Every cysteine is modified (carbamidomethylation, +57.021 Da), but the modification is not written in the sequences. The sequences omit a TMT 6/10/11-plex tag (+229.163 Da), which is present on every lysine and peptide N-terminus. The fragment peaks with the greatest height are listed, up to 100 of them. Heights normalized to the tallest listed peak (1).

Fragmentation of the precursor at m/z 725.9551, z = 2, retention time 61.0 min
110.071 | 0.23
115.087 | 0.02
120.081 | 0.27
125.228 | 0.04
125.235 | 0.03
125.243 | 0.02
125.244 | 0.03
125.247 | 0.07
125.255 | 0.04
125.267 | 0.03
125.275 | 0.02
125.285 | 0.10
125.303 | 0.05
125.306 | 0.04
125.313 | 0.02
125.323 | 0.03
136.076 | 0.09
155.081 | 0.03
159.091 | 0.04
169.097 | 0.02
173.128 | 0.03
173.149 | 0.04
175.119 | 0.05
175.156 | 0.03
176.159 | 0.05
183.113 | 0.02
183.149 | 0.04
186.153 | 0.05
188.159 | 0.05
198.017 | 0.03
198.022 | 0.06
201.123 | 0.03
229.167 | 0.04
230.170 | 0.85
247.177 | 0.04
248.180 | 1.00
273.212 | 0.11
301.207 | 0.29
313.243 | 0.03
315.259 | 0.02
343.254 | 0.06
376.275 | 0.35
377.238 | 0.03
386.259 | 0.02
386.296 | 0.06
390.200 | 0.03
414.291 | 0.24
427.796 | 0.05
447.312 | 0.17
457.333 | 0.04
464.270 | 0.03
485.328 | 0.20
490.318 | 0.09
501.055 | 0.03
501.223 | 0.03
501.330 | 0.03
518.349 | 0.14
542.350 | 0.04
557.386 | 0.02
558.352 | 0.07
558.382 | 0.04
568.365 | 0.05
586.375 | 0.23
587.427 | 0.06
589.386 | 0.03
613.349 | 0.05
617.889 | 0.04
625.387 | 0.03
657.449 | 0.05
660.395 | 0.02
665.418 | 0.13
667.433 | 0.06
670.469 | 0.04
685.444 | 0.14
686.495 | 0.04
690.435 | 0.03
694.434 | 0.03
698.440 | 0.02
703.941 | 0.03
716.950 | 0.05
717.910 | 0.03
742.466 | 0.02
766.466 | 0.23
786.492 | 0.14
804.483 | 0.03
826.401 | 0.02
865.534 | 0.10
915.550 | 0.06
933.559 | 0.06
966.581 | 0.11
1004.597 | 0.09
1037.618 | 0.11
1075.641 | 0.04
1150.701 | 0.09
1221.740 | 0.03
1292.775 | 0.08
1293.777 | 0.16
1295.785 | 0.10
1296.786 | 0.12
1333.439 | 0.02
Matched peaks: 120.081 (immonium F) | 173.128 (int. TV-CO) | 183.113 (int. TV-H2O) | 201.123 (int. TV) | 230.170 (intact tag) | 273.212 (a1) | 301.207 (b1) | 376.275 (y1) | 386.296 (a2) | 414.291 (b2) | 447.312 (y2) | 457.333 (a3) | 485.328 (b3) | 518.349 (y3) | 558.382 (a4) | 568.365 (b4-H2O) | 586.375 (b4) | 657.449 (a5) | 665.418 (y4) | 667.433 (b5-H2O) | 685.444 (b5) | 716.950 (precursor-H2O++) | 766.466 (y5) | 786.492 (b6) | 865.534 (y6) | 915.550 (b7-H2O) | 933.559 (b7) | 966.581 (y7) | 1004.597 (b8) | 1037.618 (y8) | 1075.641 (b9) | 1150.701 (y9)
Peptide call: ALATVTFAAK
Confidence: very strong
Molecular formula: C62[13C]8H117N13[15N]2O17 | Mass error: -0.3 ppm | Share of listed intensity explained: 53% | Cleavages seen: 9 of 9 | From protein: BAR/IMD domain-containing adapter protein 2 (baiap2a, A0A8C5BQS6) | Position in protein: 47-56 | Order not shown by the fragments: none

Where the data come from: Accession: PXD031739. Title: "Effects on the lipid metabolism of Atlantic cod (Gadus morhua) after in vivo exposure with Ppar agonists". The sample was sourced from Gadus morhua. Sample details: material: liver. Digestion of the proteins employed trypsin. How were the spectra acquired? On Q Exactive, using HCD.